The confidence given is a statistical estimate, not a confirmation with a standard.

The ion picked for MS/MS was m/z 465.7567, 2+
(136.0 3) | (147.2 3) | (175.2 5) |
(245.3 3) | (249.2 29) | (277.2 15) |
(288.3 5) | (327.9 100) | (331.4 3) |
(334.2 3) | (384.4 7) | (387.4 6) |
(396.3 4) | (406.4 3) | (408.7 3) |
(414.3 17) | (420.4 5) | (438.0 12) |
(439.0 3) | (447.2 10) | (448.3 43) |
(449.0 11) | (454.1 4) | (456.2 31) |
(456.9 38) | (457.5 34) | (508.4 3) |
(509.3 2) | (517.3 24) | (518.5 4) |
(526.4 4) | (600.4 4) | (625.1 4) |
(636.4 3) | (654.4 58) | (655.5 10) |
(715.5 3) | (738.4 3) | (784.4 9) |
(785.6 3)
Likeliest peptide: YIHGEIAK
Estimated confidence: confident
Close rivals: none in contention
PTMs: none; Molecular formula: C43H67N11O12; Mass error: +1.9 ppm; Intensity explained: 61%; Backbone bonds with an ion: 4 of 7; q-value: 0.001; Measured neutral mass: 929.499 Da
Peak labels:
(136.0 3) <unknown> | (147.2 3) <y1> | (175.2 5) <unknown> |
(245.3 3) <unknown> | (249.2 29) <a2> | (277.2 15) <b2> |
(288.3 5) <unknown> | (327.9 100) <y6^2+> | (331.4 3) <y3> |
(334.2 3) <unknown> | (384.4 7) <unknown> | (387.4 6) <unknown> |
(396.3 4) <b3-H2O> | (406.4 3) <unknown> | (408.7 3) <unknown> |
(414.3 17) <b3> | (420.4 5) <unknown> | (438.0 12) <unknown> |
(439.0 3) <unknown> | (447.2 10) <unknown> | (448.3 43) <unknown> |
(449.0 11) <unknown> | (454.1 4) <unknown> | (456.2 31) <unknown> |
(456.9 38) <prec-H2O^2+> | (457.5 34) <unknown> | (508.4 3) <unknown> |
(509.3 2) <unknown> | (517.3 24) <y5> | (518.5 4) <y5 isotope> |
(526.4 4) <unknown> | (600.4 4) <b5> | (625.1 4) <unknown> |
(636.4 3) <y6-H2O> | (654.4 58) <y6> | (655.5 10) <y6 isotope> |
(715.5 3) <unknown> | (738.4 3) <unknown> | (784.4 9) <b7> |
(785.6 3) <b7 isotope>

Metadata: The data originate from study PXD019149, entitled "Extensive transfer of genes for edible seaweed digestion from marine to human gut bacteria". Organism of origin: Bacteroides thetaiotaomicron. Sample conditions: strain: 3731. Protein digestion was performed with trypsin. The data come from LTQ Orbitrap Classic. Low-resolution MS/MS; allow 0.5 m/z on fragment masses.